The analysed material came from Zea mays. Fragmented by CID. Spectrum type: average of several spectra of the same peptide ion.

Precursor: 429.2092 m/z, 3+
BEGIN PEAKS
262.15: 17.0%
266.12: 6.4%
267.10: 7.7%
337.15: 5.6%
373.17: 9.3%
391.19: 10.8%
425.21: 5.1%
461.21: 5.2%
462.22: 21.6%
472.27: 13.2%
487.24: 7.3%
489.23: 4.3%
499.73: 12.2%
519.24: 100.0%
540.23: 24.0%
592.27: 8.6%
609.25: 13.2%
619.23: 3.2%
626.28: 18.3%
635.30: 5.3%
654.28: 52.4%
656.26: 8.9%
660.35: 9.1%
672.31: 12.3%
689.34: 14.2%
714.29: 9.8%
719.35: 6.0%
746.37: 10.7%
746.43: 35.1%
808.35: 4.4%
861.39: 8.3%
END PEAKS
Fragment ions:
262.15  y2
373.17  y3-H2O
391.19  y3
425.21  b4
462.22  y4
499.73  y9 2+
519.24  y5
540.23  b5
626.28  a6
654.28  b6
746.37  y7
861.39  y8
Leading candidate: SSLHDNIGAESR
Posterior probability: 0.99
Lower-ranked matches: none in contention
Molecular formula: C51H84N18O21
Calculated mass: 1284.6058 Da
Order taken from the database: S1-L3, S11-R12